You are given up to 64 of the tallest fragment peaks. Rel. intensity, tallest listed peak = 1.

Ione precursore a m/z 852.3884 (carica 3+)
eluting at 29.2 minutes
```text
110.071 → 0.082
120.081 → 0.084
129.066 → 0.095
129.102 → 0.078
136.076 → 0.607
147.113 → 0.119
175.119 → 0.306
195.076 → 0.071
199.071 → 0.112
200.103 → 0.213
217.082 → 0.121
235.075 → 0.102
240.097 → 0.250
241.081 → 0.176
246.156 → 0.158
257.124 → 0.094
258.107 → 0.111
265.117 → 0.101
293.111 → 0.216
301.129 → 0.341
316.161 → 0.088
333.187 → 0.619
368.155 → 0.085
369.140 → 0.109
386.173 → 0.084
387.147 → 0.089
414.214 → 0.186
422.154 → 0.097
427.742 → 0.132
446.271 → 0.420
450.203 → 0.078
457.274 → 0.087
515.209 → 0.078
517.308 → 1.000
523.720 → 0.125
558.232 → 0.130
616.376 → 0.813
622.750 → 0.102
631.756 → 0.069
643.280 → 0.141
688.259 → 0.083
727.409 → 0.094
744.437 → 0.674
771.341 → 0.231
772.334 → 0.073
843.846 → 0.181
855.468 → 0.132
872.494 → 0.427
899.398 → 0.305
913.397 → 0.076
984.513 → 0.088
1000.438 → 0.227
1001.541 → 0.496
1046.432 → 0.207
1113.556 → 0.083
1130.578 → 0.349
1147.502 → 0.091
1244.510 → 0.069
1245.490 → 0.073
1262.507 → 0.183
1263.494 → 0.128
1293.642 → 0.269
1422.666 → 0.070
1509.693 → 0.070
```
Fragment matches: imm(H) = 110.07 | imm(Y) = 136.08 | y1 = 175.12 | int(SE-H2O) = 199.07 | int(SE) = 217.08 | int(M(+15.99)S) = 235.08 | int(EQ-H2O) = 240.10 | y2 = 246.16 | int(QQ) = 257.12 | int(EQ) = 258.11 | int(EY-CO) = 265.12 | int(EY) = 293.11 | b2 = 301.13 | y3-NH3 = 316.16 | y3 = 333.19 | int(EEQ-H2O) = 369.14 | b6++ = 386.17 | int(EEQ) = 387.15 | b3 = 414.21 | int(EYE) = 422.15 | y8-H2O++ = 427.74 | y4 = 446.27 | b7++ = 450.20 | b8-NH3++ = 515.21 | y5 = 517.31 | b8++ = 523.72 | b9-H2O++ = 558.23 | y6 = 616.38 | b10-H2O++ = 622.75 | b10++ = 631.76 | b5 = 643.28 | y7-NH3 = 727.41 | y7 = 744.44 | b6 = 771.34 | y8-NH3 = 855.47 | y8 = 872.49 | b7 = 899.40 | y9-NH3 = 984.51 | y9 = 1001.54 | b8 = 1046.43 | y10-NH3 = 1113.56 | y10 = 1130.58 | b10-NH3 = 1245.49 | b10 = 1262.51 | y11 = 1293.64
Plausible peptides:
1) YHLNDQQM(+15.99)SEYEEQQVALSAR (confident)
Modifications: oxidation on M8; Molecular formula: C107H163N31O40S; Bond coverage: 17 of 20; Measured neutral mass: 2554.143 Da

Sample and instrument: The sample was digested using trypsin. The mass spectrometer used was Q Exactive, with HCD as the fragmentation method.